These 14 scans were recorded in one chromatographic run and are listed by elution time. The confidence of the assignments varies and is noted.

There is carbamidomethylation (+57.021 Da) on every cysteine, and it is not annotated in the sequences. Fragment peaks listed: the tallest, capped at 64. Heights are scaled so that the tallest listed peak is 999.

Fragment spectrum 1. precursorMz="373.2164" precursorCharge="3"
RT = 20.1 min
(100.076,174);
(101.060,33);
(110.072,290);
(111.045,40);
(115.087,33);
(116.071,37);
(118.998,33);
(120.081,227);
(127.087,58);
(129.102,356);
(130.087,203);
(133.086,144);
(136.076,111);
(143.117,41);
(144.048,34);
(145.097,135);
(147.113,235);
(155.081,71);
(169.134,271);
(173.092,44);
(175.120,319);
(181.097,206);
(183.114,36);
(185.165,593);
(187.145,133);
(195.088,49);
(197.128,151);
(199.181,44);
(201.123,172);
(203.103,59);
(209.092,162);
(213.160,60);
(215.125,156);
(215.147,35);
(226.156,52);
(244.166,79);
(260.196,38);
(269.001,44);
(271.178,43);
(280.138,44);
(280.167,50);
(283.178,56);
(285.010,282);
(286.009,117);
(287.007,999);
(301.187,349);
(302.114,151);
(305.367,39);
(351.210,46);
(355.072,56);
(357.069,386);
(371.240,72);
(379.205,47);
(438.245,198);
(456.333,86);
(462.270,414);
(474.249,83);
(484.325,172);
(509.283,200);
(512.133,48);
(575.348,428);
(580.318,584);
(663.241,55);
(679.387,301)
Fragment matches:
- y1, 147.113
- y2, 244.166
- y3, 301.187
- y4, 438.245
- y5, 509.283
- y6, 580.318
- y7, 679.387
- b2, 213.160
- y1-H2O, 129.102
- y1-NH3, 130.087
- y2-H2O, 226.156
- y3-H2O, 283.178
- a2, 185.165
- internal AAH, 280.138
- imm(H), 110.072
Proposed peptide: LVEPVAAHGPK (99%)

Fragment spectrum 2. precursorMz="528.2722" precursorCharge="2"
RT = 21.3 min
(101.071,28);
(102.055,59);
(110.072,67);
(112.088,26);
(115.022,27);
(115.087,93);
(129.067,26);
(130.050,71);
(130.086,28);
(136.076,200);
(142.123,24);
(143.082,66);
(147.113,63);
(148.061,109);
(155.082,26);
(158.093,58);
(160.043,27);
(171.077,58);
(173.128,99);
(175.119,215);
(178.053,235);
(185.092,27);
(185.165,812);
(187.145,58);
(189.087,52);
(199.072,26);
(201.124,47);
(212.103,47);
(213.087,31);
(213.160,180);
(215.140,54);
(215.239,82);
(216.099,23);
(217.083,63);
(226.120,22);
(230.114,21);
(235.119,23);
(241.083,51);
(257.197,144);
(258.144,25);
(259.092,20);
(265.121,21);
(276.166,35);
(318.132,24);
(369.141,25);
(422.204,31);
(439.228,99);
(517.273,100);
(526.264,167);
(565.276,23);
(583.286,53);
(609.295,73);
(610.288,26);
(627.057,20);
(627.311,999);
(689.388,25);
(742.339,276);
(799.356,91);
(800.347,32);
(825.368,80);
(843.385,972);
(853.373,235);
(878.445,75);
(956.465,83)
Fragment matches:
- y1, 175.119
- y2, 276.166
- y3, 439.228
- y4, 526.264
- y5, 627.311
- y6, 742.339
- y7, 843.385
- y8, 956.465
- b2, 213.160
- y1-NH3, 158.093
- y3-NH3, 422.204
- y5-H2O, 609.295
- y5-NH3, 610.288
- y7-H2O, 825.368
- a2, 185.165
- internal TS-H2O, 171.077
- internal LT-CO, 187.145
- internal TS, 189.087
- internal TD-H2O, 199.072
- internal LT, 215.140
- internal TD, 217.083
- internal TDT, 318.132
- imm(R-NH3), 112.088
- imm(Y), 136.076
Proposed peptide: VLTDTSYTR (99%)

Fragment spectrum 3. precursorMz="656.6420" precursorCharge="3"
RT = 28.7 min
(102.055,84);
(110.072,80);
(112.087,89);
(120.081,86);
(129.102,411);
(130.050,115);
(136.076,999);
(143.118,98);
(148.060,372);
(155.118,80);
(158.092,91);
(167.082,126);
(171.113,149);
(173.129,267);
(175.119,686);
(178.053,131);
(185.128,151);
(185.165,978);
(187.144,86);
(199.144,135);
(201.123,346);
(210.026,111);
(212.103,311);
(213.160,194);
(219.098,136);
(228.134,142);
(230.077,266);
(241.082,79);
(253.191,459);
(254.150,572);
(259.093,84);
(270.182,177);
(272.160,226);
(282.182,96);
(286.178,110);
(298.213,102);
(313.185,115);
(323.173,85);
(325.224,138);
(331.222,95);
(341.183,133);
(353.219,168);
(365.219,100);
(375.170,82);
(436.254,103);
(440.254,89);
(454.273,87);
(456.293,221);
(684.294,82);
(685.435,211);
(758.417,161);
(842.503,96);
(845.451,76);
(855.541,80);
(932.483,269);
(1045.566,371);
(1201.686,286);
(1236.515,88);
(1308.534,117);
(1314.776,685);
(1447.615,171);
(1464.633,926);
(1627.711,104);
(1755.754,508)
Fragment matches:
- y1, 175.119
- y2, 331.222
- y10 2+, 684.294
- y11, 1464.633
- y12, 1627.711
- y14, 1755.754
- b2, 213.160
- b3, 270.182
- y1-NH3, 158.092
- y9-NH3, 1236.515
- y11-NH3, 1447.615
- a2, 185.165
- internal VGA, 228.134
- imm(E), 102.055
- imm(R-NH3), 112.087
- imm(Y), 136.076
Proposed peptide: LVGAYPNYNEEEEERR (90%)

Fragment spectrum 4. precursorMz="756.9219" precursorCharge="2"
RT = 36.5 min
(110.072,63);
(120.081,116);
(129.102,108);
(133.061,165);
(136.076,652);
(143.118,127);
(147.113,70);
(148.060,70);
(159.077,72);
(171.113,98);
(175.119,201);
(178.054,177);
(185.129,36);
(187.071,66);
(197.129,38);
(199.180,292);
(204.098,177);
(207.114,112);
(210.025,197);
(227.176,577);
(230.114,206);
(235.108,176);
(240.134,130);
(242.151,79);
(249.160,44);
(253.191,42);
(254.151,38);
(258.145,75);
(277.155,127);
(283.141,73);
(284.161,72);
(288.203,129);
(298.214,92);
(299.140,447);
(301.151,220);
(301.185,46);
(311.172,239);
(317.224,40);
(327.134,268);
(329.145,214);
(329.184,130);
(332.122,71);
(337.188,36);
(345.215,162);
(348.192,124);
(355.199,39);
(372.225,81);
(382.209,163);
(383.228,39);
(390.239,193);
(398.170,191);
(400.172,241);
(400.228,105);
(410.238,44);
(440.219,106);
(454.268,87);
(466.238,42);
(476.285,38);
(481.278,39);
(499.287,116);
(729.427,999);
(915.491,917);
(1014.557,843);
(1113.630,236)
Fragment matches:
- y1, 175.119
- y4, 476.285
- y7, 729.427
- y9, 915.491
- y10, 1014.557
- y11, 1113.630
- b2, 171.113
- b3, 258.145
- b4, 329.184
- b6, 499.287
- b3-H2O, 240.134
- b4-H2O, 311.172
- b5-H2O, 382.209
- b6-H2O, 481.278
- a2, 143.118
- a4, 301.185
- internal SAA, 230.114
- internal AAV, 242.151
- internal PGV, 254.151
- internal PGVT, 355.199
- internal PGVTV, 454.268
Proposed peptide: AVSAAVVGEPGVTVTR (99%)

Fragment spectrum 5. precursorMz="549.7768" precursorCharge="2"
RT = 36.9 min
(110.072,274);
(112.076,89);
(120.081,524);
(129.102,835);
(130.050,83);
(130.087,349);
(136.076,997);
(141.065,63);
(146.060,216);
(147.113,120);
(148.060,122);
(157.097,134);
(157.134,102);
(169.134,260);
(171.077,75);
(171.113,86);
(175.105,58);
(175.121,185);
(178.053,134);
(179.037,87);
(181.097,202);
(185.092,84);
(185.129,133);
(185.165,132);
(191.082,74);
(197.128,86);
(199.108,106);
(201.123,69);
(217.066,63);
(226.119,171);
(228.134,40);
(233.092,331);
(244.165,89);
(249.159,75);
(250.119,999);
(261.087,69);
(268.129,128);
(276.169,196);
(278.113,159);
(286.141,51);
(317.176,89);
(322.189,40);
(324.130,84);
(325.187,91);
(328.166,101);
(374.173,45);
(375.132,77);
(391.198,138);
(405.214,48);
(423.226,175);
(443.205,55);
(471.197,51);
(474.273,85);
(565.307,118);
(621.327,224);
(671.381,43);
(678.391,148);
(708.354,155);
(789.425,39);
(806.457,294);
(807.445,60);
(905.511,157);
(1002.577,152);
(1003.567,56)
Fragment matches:
- y1, 148.060
- y3, 423.226
- y5, 621.327
- y6, 708.354
- b2, 278.113
- b3, 391.198
- y1-H2O, 130.050
- y3-H2O, 405.214
- b2-NH3, 261.087
- b3-NH3, 374.173
- a2, 250.119
- internal SPT-H2O, 268.129
- internal SPT, 286.141
- internal PTFK, 474.273
- imm(F), 120.081
- imm(Y), 136.076
Proposed peptide: NYLSPTFKE (65%); else something unlisted (35%)

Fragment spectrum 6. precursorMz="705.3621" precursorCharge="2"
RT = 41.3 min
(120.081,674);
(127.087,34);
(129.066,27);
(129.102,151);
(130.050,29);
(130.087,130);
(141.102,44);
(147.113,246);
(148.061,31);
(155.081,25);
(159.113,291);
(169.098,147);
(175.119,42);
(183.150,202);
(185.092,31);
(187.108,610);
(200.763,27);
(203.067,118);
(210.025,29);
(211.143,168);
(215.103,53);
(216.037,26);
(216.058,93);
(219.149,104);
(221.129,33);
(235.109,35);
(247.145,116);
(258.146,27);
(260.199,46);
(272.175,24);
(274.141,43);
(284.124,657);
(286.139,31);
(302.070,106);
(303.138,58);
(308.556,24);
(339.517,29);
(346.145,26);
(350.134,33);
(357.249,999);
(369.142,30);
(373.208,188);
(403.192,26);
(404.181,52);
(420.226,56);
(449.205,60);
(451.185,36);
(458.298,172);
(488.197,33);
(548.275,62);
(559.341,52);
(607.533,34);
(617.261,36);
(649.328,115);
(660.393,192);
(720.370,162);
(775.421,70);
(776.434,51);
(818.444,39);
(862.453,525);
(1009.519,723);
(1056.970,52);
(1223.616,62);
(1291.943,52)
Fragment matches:
- y1, 147.113
- y2, 260.199
- y3, 357.249
- y4, 458.298
- y5, 559.341
- y6, 660.393
- y7, 775.421
- y8, 862.453
- y9, 1009.519
- y11, 1223.616
- b2, 187.108
- b5, 548.275
- y1-H2O, 129.102
- y1-NH3, 130.087
- b2-H2O, 169.098
- b3-H2O, 284.124
- a2, 159.113
- a3, 274.141
- internal PI-CO, 183.150
- internal SD, 203.067
- internal PI, 211.143
- internal DV, 215.103
- internal VF-CO, 219.149
- internal FS, 235.109
- internal VF, 247.145
- internal FSD, 350.134
- internal SDVF, 449.205
- internal FSDT, 451.185
- imm(F), 120.081
Proposed peptide: VSDVFSDTTTPIK (99%)

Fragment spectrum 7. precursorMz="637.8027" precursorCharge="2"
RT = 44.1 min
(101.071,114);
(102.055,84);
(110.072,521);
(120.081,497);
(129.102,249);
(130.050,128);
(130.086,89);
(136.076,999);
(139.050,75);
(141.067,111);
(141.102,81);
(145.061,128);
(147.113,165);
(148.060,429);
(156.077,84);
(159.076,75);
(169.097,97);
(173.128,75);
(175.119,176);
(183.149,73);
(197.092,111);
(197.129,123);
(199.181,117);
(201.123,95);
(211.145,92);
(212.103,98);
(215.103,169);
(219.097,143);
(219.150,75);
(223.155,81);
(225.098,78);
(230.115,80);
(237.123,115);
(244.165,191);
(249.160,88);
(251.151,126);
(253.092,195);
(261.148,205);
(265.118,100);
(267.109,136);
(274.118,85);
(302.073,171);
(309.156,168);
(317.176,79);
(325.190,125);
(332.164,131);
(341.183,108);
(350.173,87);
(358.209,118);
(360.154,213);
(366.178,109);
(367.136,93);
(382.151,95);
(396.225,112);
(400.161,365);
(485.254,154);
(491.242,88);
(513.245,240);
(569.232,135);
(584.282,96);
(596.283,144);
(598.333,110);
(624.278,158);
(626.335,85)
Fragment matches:
- y1, 148.060
- y2, 219.097
- y6 2+, 366.178
- b2, 145.061
- y1-H2O, 130.050
- imm(Q), 101.071
- imm(E), 102.055
- imm(H), 110.072
- imm(F), 120.081
Proposed peptide: GSGTQLFDHIAE (30%); else something unlisted (70%)

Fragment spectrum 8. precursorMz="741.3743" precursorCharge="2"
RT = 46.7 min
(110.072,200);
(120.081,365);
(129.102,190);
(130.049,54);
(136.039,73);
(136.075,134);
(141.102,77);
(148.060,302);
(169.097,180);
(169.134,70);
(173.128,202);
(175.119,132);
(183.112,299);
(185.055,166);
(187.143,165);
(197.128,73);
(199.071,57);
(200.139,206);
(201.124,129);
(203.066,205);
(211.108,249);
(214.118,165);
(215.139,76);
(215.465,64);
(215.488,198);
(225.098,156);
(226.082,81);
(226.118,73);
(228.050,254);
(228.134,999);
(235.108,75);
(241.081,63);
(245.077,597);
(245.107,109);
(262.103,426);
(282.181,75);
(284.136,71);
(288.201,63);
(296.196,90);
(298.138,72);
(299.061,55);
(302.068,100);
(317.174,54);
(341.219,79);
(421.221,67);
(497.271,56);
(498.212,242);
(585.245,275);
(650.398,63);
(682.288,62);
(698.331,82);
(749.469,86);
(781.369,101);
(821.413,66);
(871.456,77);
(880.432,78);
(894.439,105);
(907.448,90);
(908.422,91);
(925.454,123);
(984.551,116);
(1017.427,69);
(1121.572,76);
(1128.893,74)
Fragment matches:
- y1, 148.060
- y2, 262.103
- b2, 228.134
- b3, 341.219
- b8, 925.454
- b10, 1121.572
- y1-H2O, 130.049
- y2-NH3, 245.077
- b2-NH3, 211.108
- b8-H2O, 907.448
- b8-NH3, 908.422
- a2, 200.139
- internal PVV, 296.196
- internal HSPV, 421.221
- internal SCIH, 498.212
- imm(H), 110.072
Proposed peptide: LNLSCIHSPVVNE (99%)

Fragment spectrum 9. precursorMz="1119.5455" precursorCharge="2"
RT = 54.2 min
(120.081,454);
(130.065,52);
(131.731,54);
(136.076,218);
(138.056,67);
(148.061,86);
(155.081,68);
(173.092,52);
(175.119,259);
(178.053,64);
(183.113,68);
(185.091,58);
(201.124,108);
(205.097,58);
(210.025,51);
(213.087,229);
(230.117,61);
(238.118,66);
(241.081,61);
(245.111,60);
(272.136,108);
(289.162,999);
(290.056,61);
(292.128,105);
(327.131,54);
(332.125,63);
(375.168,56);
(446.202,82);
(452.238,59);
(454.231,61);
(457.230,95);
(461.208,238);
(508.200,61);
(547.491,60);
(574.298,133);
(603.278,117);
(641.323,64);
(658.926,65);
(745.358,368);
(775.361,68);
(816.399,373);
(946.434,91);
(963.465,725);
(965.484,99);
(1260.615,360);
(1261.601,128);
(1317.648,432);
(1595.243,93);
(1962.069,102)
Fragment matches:
- y1, 175.119
- y2, 289.162
- y4, 461.208
- y5, 574.298
- y7, 745.358
- y8, 816.399
- y9, 963.465
- y12, 1260.615
- y13, 1317.648
- y2-NH3, 272.136
- y9-NH3, 946.434
- b6-H2O, 603.278
- b8-H2O, 775.361
- a2, 201.124
- internal GP, 155.081
- internal AT, 173.092
- internal GF, 205.097
- internal SGF, 292.128
- imm(F), 120.081
Proposed peptide: LDTSGFATQGPTVFAGNIGDNR (90%)

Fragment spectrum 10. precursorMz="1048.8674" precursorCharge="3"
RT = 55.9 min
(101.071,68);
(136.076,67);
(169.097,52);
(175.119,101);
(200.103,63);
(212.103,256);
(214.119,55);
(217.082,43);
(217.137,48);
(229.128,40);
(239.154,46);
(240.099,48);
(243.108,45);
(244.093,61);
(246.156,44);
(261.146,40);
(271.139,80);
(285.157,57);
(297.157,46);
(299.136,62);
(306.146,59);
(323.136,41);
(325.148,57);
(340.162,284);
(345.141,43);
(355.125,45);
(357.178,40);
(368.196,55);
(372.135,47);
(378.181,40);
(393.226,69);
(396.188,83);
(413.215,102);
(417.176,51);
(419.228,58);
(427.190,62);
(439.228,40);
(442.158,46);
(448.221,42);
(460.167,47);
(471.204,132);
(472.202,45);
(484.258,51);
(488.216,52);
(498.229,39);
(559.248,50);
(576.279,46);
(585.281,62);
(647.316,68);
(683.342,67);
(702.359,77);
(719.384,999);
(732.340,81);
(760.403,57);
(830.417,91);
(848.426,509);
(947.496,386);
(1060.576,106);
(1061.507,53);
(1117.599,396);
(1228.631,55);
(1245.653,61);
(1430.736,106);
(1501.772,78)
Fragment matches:
- y1, 175.119
- y2, 246.156
- y3, 393.226
- y4 2+, 261.146
- y6, 719.384
- y7, 848.426
- y8, 947.496
- y9, 1060.576
- y10, 1117.599
- y11, 1245.653
- y13, 1430.736
- y14, 1501.772
- b3, 214.119
- b5, 413.215
- b6, 484.258
- b7, 647.316
- b8, 760.403
- y2-NH3, 229.128
- y6-NH3, 702.359
- y7-H2O, 830.417
- y11-NH3, 1228.631
- b4-NH3, 325.148
- b5-NH3, 396.188
- internal AQ, 200.103
- internal PN, 212.103
- internal AAQ, 271.139
- internal PNS, 299.136
- internal AAY, 306.146
- internal AAYL, 419.228
- internal TQFA, 448.221
- internal PNSQA, 498.229
- imm(Q), 101.071
- imm(Y), 136.076
Proposed peptide: AAAQAAYLVGVSDPNSQAGQQGLVEPTQFAR (90%)

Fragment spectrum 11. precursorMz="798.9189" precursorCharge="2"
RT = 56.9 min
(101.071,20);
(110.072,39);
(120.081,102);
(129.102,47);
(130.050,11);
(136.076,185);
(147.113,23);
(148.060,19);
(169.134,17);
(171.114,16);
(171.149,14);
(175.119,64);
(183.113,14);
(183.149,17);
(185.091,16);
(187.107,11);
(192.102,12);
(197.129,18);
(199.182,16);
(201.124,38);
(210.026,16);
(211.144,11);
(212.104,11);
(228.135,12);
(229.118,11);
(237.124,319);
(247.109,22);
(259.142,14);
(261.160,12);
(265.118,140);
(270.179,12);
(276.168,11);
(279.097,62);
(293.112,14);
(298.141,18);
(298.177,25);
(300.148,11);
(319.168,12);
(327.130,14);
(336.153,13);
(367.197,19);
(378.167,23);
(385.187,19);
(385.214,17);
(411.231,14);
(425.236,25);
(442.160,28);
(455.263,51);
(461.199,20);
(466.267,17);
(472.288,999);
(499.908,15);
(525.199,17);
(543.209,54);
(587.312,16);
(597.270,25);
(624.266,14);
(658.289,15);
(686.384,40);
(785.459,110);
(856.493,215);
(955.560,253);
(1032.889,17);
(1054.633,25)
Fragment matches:
- y1, 175.119
- y2, 276.168
- y4, 472.288
- y5, 587.312
- y6, 686.384
- y7, 785.459
- y8, 856.493
- y9, 955.560
- y10, 1054.633
- b2, 265.118
- b4, 543.209
- y2-NH3, 259.142
- y4-NH3, 455.263
- b2-H2O, 247.109
- b4-H2O, 525.199
- b5-H2O, 624.266
- a2, 237.124
- internal PV-CO, 169.134
- internal VA, 171.114
- internal VT-H2O, 183.113
- internal PV, 197.129
- internal VT, 201.124
- internal VVA, 270.179
- internal YD, 279.097
- internal PVT, 298.177
- internal YDV, 378.167
- internal YYD, 442.160
- imm(Y), 136.076
Proposed peptide: TYYDVVAVVDPVTR (99%)

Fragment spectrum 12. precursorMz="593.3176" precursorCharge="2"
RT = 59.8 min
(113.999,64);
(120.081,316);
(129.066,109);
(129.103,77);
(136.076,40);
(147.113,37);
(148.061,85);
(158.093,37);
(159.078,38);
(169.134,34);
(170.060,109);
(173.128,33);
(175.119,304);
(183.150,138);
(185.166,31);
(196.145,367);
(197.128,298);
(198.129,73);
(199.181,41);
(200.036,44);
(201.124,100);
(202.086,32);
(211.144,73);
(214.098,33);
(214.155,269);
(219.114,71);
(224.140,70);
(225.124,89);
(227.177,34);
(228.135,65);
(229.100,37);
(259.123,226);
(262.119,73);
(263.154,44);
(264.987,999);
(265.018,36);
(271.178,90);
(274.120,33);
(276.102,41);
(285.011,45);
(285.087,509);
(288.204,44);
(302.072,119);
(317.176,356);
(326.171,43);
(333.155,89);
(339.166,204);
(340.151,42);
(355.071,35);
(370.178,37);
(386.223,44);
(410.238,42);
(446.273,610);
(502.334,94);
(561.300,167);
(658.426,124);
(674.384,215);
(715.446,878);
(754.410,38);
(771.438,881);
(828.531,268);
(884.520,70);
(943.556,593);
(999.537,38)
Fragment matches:
- y1, 175.119
- y2, 288.204
- y4, 446.273
- y5, 561.300
- y6, 674.384
- y7, 771.438
- y7 2+, 386.223
- y8, 884.520
- y1-NH3, 158.093
- y2-NH3, 271.178
- y7-NH3, 754.410
- a2, 274.120
- internal DLP, 326.171
Proposed peptide: WDLPLDGTLR (99%)

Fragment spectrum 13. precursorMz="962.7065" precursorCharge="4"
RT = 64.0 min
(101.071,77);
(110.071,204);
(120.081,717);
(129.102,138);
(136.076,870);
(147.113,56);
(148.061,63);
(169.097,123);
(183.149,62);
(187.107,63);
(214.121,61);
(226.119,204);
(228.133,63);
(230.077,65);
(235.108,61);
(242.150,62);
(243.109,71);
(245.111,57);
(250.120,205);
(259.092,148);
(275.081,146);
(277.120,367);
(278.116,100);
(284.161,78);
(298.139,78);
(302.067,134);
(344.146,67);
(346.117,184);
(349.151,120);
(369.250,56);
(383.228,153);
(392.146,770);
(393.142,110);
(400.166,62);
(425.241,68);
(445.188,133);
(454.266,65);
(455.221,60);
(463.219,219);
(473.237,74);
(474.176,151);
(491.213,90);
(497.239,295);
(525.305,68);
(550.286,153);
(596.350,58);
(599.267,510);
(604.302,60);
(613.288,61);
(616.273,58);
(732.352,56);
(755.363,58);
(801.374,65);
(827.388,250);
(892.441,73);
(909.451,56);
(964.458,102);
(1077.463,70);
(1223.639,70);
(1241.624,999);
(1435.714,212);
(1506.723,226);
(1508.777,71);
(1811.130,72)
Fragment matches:
- y1, 147.113
- y5, 550.286
- y7, 827.388
- y11, 1241.624
- y13, 1435.714
- y14, 1506.723
- b2, 277.120
- b3, 392.146
- b4, 491.213
- b5, 604.302
- b7, 732.352
- b10, 1077.463
- y1-H2O, 129.102
- y8-NH3 2+, 455.221
- a4, 463.219
- internal PA, 169.097
- internal VN, 214.121
- internal DN, 230.077
- internal YA, 235.108
- internal QI, 242.150
- internal NQ, 243.109
- internal NY-CO, 250.120
- internal CN, 275.081
- internal NY, 278.116
- internal EDV, 344.146
- internal ACN, 346.117
- internal NYA, 349.151
- internal CNAV, 445.188
- imm(Q), 101.071
- imm(H), 110.071
- imm(F), 120.081
- imm(Y), 136.076
Proposed peptide: FEDVLGACNAVNYAADNQIYIAGHPAFVNYSTSQK (90%)

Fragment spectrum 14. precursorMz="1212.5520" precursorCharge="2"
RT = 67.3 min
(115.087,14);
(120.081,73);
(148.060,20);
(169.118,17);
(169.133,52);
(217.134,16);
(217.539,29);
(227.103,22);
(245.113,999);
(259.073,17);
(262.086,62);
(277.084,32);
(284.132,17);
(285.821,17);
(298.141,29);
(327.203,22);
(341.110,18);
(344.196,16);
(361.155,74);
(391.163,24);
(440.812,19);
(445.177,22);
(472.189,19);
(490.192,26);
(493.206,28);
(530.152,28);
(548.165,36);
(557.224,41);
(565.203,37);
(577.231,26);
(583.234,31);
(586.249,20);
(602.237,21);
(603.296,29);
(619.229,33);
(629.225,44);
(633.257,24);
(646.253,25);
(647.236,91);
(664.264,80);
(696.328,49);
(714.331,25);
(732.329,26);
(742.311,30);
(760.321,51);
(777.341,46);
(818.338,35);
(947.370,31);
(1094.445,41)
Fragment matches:
- y1, 148.060
- y2, 245.113
- b5, 565.203
- b6, 664.264
- b7, 777.341
- y2-H2O, 227.103
- b5-NH3, 548.165
- b6-H2O, 646.253
- b6-NH3, 647.236
- b7-NH3, 760.321
- internal EM(ox)-H2O, 259.073
- internal M(ox)N, 262.086
- internal EM(ox), 277.084
- internal NVL, 327.203
- internal FPV, 344.196
- internal M(ox)NV, 361.155
- internal FNE, 391.163
- internal PTEGGD, 557.224
- imm(F), 120.081
Proposed peptide: SSEM(ox)NVLIPTEGGDFNEFPVPE (60%); else something unlisted (40%)

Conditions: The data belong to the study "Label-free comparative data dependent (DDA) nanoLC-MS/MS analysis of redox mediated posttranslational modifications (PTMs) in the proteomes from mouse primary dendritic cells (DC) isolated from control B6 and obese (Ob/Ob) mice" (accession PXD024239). The specimen is from Mus musculus. Protein cleavage by trypsin. Measurements were performed with Q Exactive HF as the instrument.